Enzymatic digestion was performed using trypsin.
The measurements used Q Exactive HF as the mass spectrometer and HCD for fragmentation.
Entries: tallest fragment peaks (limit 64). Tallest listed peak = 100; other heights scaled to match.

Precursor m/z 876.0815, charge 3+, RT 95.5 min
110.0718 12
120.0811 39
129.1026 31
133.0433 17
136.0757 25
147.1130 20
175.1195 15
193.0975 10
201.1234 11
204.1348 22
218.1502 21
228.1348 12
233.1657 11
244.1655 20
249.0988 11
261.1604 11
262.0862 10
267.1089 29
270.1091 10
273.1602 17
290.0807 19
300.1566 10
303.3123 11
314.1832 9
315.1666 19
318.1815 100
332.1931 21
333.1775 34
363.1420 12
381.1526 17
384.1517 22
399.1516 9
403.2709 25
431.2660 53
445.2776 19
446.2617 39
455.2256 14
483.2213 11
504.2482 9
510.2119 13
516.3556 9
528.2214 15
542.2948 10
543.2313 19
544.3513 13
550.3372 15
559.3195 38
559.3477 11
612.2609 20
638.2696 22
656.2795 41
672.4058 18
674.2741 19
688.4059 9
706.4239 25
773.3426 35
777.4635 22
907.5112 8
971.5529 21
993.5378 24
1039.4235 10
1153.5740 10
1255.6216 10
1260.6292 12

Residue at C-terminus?
Lysine (K).

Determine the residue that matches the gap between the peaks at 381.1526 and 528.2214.
The gap is 147.0688, which matches phenylalanine (F), residue mass 147.0684.

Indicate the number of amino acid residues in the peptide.
Peptide length = 23 residues.

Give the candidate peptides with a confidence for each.
EHNFQPGDNVEVC(cam)EGELINLQGK (confident)

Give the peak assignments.
110.07 (H immonium), 120.08 (F immonium), 129.10 (y1-H2O), 133.04 (C(cam) immonium), 147.11 (y1), 204.13 (y2), 249.10 (b2-H2O), 267.11 (b2), 270.11 (PGD internal), 300.16 (GEL internal), 314.18 (y3-H2O), 315.17 (y3-NH3), 332.19 (y3), 363.14 (b3-H2O), 381.15 (b3), 384.15 (PGDN internal), 445.28 (y4), 483.22 (PGDNV internal), 510.21 (b4-H2O), 528.22 (b4), 542.29 (y5-NH3), 559.32 (y5), 612.26 (PGDNVE internal), 638.27 (b5-H2O), 656.28 (b5), 672.41 (y6), 971.55 (y9), 1039.42 (b9), 1260.63 (y11)

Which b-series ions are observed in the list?
b2, b3, b4, b5 and b9.

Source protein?
Transcription elongation factor SPT5 (Supt5h, O55201), residues 415 to 437.